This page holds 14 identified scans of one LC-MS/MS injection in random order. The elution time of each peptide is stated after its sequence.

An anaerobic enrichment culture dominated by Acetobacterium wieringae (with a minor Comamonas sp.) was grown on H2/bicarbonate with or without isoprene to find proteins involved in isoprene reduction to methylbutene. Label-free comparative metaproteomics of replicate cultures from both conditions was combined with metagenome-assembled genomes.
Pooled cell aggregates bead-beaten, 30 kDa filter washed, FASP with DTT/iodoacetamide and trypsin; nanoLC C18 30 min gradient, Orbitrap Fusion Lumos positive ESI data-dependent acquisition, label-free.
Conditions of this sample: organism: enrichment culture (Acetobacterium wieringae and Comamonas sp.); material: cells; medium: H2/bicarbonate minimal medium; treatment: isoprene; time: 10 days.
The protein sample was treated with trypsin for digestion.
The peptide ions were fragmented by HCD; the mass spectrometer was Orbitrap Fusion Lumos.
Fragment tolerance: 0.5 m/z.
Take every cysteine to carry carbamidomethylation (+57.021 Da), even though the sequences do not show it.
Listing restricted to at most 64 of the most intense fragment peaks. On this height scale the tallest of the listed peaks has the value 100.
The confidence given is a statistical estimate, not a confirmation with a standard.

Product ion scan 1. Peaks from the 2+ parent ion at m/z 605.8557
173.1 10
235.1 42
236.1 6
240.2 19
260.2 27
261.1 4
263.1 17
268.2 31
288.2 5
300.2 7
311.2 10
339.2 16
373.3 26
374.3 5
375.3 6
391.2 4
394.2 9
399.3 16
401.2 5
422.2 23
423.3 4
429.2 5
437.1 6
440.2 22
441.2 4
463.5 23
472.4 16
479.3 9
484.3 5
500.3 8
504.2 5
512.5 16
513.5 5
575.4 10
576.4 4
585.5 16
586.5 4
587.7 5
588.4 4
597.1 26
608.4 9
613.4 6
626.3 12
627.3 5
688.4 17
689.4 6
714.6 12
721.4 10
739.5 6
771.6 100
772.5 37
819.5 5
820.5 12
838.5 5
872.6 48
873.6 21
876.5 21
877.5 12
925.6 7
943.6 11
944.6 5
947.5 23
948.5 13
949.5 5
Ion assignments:
240.2	a3
260.2	y2
268.2	b3
311.2	a4
339.2	b4
373.3	y3
374.3	y3 M+1
422.2	b5-H2O
440.2	b5
441.2	b5 M+1
472.4	y4
479.3	b6-H2O
585.5	y5
586.5	y5 M+1
597.1	precursor-H2O++
608.4	b7-H2O
626.3	b7
627.3	b7 M+1
714.6	y6
721.4	b8-H2O
739.5	b8
771.6	y7
772.5	y7 M+1
820.5	b9-H2O
838.5	b9
872.6	y8
873.6	y8 M+1
925.6	y9-H2O
943.6	y9
944.6	y9 M+1
Best candidate: [Gln->pyro-Glu]-QGVATGEIVILK
Reliability: 99%
Eluted at 38.5 min

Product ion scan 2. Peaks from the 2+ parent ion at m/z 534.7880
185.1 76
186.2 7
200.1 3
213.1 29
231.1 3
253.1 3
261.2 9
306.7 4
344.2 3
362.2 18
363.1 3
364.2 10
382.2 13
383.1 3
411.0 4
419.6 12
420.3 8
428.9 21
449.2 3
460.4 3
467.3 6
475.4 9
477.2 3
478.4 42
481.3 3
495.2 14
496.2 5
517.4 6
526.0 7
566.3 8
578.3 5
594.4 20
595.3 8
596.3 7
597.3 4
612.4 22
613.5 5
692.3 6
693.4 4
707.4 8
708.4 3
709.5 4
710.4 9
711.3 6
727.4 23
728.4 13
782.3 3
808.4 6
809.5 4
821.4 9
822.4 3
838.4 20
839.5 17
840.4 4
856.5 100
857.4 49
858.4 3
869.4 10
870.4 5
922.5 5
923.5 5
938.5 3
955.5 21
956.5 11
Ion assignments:
185.1	a2
213.1	b2
261.2	y2
306.7	y5++
344.2	y3-H2O
362.2	y3
363.1	y3 M+1
364.2	y6++
428.9	y7++
475.4	y4
478.4	y8++
566.3	a5
594.4	b5
612.4	y5
613.5	y5 M+1
707.4	b6
708.4	b6 M+1
709.5	y6-H2O
710.4	y6-NH3
727.4	y6
728.4	y6 M+1
808.4	b7
809.5	b7 M+1
838.4	y7-H2O
856.5	y7
857.4	y7 M+1
922.5	b8
938.5	y8-NH3
955.5	y8
956.5	y8 M+1
Best candidate: LVEDHITNK
Reliability: 99%
Eluted at 23.2 min

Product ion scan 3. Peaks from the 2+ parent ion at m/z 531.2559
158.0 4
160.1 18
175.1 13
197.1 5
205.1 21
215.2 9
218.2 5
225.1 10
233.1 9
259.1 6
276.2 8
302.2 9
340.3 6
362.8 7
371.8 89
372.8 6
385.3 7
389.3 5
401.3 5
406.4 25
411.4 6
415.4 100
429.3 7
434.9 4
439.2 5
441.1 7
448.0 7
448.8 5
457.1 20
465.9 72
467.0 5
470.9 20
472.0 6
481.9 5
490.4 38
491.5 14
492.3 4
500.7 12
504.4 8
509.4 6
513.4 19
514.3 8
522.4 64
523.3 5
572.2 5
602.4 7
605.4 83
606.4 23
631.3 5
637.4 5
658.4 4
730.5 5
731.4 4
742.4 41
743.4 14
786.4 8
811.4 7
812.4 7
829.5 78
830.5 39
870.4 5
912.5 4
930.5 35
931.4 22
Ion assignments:
175.1	y1
205.1	a2
215.2	b2-H2O
233.1	b2
259.1	y2-NH3
276.2	y2
302.2	b3-H2O
371.8	y6++
389.3	y3
406.4	y7-H2O++
415.4	y7++
439.2	b4-H2O
457.1	b4
465.9	y8++
490.4	y4
491.5	y4 M+1
522.4	precursor-H2O++
572.2	b5
605.4	y5
606.4	y5 M+1
742.4	y6
743.4	y6 M+1
786.4	b7
811.4	y7-H2O
829.5	y7
830.5	y7 M+1
912.5	y8-H2O
930.5	y8
931.4	y8 M+1
Best candidate: MTSHDTITR
Reliability: 99%
Eluted at 21.4 min

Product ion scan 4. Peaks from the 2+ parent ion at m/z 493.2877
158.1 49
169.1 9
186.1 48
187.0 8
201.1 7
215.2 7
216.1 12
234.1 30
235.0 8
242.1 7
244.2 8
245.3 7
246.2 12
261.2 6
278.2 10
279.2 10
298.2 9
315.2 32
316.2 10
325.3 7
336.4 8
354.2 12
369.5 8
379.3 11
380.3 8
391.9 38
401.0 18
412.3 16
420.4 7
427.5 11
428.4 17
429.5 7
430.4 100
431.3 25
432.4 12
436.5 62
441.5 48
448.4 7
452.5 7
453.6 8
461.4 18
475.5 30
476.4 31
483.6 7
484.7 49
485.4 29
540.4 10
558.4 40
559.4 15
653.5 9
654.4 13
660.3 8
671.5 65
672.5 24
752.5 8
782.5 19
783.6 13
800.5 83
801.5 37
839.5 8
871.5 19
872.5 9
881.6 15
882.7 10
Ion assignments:
158.1	a2
169.1	b2-NH3
186.1	b2
234.1	y2
298.2	b3-NH3
315.2	b3
336.4	y6++
401.0	y7++
412.3	y4-H2O
420.4	b8++
428.4	b4
430.4	y4
431.3	y4 M+1
436.5	y8++
484.7	precursor-H2O++
540.4	y5-H2O
558.4	y5
559.4	y5 M+1
653.5	b6 or y6-H2O
671.5	y6
672.5	y6 M+1
752.5	b7
782.5	y7-H2O
800.5	y7
801.5	y7 M+1
839.5	b8
871.5	y8
872.5	y8 M+1
Best candidate: NAELKPVSK
Reliability: 99%
Eluted at 22.2 min

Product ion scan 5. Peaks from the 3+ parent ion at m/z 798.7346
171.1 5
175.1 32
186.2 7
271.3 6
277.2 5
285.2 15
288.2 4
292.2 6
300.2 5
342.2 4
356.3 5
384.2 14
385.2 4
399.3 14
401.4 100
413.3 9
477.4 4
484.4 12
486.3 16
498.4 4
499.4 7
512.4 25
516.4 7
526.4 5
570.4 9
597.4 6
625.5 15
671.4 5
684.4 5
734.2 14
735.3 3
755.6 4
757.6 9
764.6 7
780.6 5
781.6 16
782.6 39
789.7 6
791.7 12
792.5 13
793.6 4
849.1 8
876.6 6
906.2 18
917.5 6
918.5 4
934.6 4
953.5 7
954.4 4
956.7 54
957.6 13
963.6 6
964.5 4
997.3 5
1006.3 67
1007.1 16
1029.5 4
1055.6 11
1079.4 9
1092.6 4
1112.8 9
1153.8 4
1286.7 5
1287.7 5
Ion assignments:
171.1	b2
175.1	y1
285.2	b3
356.3	a4
384.2	b4
385.2	b4 M+1
477.4	y8++
684.4	y12++
734.2	y13++
782.6	y14-H2O++
791.7	y14++
849.1	y15++
906.2	y16++
956.7	y17++
1006.3	y18++
1055.6	y19++
1112.8	y20++
Best candidate: VANVVTNDDVAVEDSLYTTGRR
Reliability: 99%
Eluted at 32.3 min

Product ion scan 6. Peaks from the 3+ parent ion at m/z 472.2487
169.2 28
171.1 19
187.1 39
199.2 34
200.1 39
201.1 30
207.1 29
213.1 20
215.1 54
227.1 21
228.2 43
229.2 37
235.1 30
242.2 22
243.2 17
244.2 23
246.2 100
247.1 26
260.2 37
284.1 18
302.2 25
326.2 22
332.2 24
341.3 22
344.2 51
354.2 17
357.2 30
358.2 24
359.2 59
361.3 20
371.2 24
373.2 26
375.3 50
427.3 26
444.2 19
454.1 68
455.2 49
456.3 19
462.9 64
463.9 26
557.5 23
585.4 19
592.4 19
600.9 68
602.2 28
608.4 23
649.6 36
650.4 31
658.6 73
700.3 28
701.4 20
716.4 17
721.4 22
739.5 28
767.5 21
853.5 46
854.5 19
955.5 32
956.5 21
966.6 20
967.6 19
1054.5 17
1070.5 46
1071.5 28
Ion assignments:
187.1	a2
215.1	b2
228.2	y2-H2O
246.2	y2
284.1	b3-H2O
302.2	b3
361.3	y3
427.3	y7++
557.5	y9++
585.4	b10++ or y5-NH3
600.9	y10++
602.2	y5
658.6	y11++
739.5	y6
853.5	y7
854.5	y7 M+1
966.6	y8
1054.5	b9
Best candidate: VDSFLNHQLDVK
Reliability: 99%
Eluted at 31.6 min

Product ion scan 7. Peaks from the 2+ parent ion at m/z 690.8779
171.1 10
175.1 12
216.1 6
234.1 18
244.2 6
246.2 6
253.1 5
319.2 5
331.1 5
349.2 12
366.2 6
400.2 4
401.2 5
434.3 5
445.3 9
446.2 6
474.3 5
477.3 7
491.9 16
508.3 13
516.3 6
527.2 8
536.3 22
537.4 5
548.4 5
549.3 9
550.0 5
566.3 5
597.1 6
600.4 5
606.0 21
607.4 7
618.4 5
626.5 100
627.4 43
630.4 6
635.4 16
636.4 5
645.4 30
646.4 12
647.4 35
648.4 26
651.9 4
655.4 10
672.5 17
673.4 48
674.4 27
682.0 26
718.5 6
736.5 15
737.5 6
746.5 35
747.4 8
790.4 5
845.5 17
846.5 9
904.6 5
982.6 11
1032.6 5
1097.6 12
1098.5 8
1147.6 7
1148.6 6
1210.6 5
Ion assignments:
171.1	b2
216.1	y2-H2O
234.1	y2
331.1	y3-H2O
349.2	y3
477.3	y4
491.9	y9++
508.3	a5
536.3	b5
537.4	b5 M+1
548.4	y5
549.3	y10++
606.0	y11++
607.4	a6
635.4	b6
636.4	b6 M+1
645.4	y6
646.4	y6 M+1
655.4	y12++
682.0	precursor-H2O++
718.5	b7-H2O
736.5	b7
737.5	b7 M+1
746.5	y7
747.4	y7 M+1
845.5	y8
846.5	y8 M+1
904.6	b9
982.6	y9
1032.6	b10
1097.6	y10
1098.5	y10 M+1
1147.6	b11
1148.6	b11 M+1
1210.6	y11
Best candidate: AVIDHVTPAKDSK
Reliability: 99%
Eluted at 23.1 min

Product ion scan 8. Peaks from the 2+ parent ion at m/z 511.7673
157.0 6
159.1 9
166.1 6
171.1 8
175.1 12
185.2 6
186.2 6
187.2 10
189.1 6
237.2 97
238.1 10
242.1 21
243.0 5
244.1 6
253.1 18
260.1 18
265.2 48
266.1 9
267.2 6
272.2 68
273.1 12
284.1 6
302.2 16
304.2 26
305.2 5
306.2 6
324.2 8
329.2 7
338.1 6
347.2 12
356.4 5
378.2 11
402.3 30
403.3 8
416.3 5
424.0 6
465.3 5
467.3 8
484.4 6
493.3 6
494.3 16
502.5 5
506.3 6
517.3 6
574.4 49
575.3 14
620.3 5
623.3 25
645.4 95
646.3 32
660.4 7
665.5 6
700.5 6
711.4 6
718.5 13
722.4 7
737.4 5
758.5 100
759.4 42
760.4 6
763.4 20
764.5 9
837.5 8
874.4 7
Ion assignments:
175.1	y1
237.2	a2
265.2	b2
378.2	b3
402.3	y4
403.3	y4 M+1
506.3	b5
517.3	y5
574.4	y6
575.3	y6 M+1
645.4	y7
646.3	y7 M+1
758.5	y8
759.4	y8 M+1
Best candidate: TYLAGDGAVR
Reliability: 99%
Eluted at 26.6 min

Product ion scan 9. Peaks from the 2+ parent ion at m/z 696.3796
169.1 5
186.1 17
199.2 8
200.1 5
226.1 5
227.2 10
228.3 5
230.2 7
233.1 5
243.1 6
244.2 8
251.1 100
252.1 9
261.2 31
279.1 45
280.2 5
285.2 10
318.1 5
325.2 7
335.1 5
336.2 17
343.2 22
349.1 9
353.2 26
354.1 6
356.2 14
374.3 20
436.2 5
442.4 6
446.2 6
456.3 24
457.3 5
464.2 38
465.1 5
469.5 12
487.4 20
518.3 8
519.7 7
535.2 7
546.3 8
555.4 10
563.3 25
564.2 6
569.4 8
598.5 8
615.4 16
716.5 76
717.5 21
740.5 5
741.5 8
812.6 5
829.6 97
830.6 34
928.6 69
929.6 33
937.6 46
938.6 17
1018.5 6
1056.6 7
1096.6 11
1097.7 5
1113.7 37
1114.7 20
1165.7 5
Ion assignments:
243.1	y2-H2O
244.2	y2-NH3
251.1	a2
261.2	y2
279.1	b2
318.1	b3-H2O
336.2	b3
356.2	y3-H2O
374.3	y3
436.2	a4
446.2	b4-H2O
464.2	b4
465.1	b4 M+1
487.4	y4
535.2	a5
546.3	b5-NH3
563.3	b5
564.2	b5 M+1
598.5	y5-NH3
615.4	y5
716.5	y6
717.5	y6 M+1
812.6	y7-NH3
829.6	y7
830.6	y7 M+1
928.6	y8
929.6	y8 M+1
1018.5	b9
1056.6	y9
1096.6	y10-NH3
1097.7	y10-NH3 M+1
1113.7	y10
1114.7	y10 M+1
Best candidate: DYGQVITQLINK
Reliability: 99%
Eluted at 38.7 min

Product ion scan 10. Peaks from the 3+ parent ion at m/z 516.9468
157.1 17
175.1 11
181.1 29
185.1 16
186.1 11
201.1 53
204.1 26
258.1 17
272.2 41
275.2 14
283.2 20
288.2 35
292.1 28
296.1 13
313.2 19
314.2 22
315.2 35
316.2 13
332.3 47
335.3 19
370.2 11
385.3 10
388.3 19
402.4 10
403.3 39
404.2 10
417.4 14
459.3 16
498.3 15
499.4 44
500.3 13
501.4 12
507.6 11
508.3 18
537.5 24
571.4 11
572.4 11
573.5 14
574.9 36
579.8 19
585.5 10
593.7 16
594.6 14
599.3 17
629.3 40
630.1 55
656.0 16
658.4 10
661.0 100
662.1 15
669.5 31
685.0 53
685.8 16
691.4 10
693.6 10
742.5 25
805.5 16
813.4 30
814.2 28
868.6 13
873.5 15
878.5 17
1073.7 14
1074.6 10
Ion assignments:
275.2	y2
292.1	b2
370.2	y3-H2O
388.3	y3
403.3	b7++
537.5	y9++
572.4	b10-H2O++
593.7	y10++
599.3	y5-NH3
629.3	y11++
805.5	b7
873.5	y7
1073.7	y9
1074.6	y9 M+1
Best candidate: YQALAEEKDLLQK
Reliability: 99%
Eluted at 30.4 min

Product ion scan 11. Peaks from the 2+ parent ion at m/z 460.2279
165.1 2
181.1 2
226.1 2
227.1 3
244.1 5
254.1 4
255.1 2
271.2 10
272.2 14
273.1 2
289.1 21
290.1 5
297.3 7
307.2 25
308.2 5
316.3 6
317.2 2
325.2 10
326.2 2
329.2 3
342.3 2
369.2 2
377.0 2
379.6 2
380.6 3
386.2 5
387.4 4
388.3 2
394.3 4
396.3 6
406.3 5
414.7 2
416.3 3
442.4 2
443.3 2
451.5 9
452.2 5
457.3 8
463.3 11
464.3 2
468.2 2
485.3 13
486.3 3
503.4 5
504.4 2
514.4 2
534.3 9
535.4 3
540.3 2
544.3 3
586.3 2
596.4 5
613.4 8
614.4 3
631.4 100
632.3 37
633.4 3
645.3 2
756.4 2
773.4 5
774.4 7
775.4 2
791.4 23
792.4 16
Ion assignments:
271.2	b2-H2O
272.2	b2-NH3
289.1	b2
307.2	y2
369.2	b3-NH3
386.2	b3
406.3	y3
451.5	precursor-H2O++
457.3	b4
463.3	y4
464.3	y4 M+1
534.3	y5
535.4	y5 M+1
596.4	b6-NH3
613.4	b6
631.4	y6
632.3	y6 M+1
773.4	b7
774.4	y7-NH3
775.4	y7-NH3 M+1
791.4	y7
Best candidate: KCPAGVCK
Reliability: 99%
Eluted at 19.3 min

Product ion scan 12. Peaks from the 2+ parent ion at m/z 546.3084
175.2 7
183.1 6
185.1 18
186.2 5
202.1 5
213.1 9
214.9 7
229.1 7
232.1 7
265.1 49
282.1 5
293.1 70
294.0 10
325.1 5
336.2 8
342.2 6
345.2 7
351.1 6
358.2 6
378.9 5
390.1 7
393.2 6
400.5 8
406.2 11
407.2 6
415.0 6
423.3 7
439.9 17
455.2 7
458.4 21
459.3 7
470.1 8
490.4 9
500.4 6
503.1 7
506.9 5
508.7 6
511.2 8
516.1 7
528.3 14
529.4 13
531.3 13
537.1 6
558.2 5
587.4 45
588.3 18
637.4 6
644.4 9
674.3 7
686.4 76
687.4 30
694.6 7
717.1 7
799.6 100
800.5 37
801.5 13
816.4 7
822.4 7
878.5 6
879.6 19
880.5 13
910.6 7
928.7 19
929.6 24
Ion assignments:
175.2	y1
232.1	y2
265.1	a2
293.1	b2
345.2	y3
406.2	b3
458.4	y4
459.3	y4 M+1
587.4	y5
588.3	y5 M+1
686.4	y6
687.4	y6 M+1
799.6	y7
800.5	y7 M+1
910.6	y8-H2O
928.7	y8
Best candidate: YEIVELIGR
Reliability: 99%
Eluted at 36.9 min

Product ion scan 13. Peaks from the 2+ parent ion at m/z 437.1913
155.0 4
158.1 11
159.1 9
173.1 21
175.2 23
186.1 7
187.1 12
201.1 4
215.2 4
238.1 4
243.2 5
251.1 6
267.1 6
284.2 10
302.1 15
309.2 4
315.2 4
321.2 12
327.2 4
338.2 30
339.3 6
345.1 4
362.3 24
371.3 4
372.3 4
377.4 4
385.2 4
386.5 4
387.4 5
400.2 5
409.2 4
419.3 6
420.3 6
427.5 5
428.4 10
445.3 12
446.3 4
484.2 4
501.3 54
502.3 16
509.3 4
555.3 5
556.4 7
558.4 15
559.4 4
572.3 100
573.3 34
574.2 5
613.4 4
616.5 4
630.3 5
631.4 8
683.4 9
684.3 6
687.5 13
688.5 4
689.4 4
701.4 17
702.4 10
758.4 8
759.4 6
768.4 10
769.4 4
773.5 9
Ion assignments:
155.0	b2-H2O
158.1	y1-NH3
173.1	b2
175.2	y1
284.2	b3-H2O
302.1	b3
321.2	y2-NH3
338.2	y2
428.4	precursor-H2O++
484.2	y3-NH3
501.3	y3
502.3	y3 M+1
555.3	y4-NH3
572.3	y4
573.3	y4 M+1
683.4	y5-H2O
701.4	y5
702.4	y5 M+1
758.4	y6
Best candidate: DGEAYYR
Reliability: 99%
Eluted at 24.0 min

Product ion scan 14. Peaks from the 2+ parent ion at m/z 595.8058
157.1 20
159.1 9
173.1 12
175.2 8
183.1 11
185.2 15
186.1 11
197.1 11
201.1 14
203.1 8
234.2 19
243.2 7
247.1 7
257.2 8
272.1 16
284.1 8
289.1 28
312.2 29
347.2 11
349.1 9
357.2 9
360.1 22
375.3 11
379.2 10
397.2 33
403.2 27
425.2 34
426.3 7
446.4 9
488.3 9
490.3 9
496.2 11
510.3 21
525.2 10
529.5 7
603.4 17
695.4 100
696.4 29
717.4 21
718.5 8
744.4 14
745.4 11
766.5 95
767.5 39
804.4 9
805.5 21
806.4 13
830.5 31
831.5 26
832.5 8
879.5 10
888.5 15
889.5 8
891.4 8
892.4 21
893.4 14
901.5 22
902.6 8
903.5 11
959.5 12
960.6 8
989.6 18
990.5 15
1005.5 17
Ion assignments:
183.1	b2
234.2	y2
284.1	a3
312.2	b3
347.2	y3
397.2	a4
425.2	b4
426.3	b4 M+1
496.2	b5
510.3	y4
695.4	y6
696.4	y6 M+1
766.5	y7
767.5	y7 M+1
879.5	y8
Best candidate: [Gln->pyro-Glu]-QAEIAGQYLSK
Reliability: 99%
Eluted at 33.9 min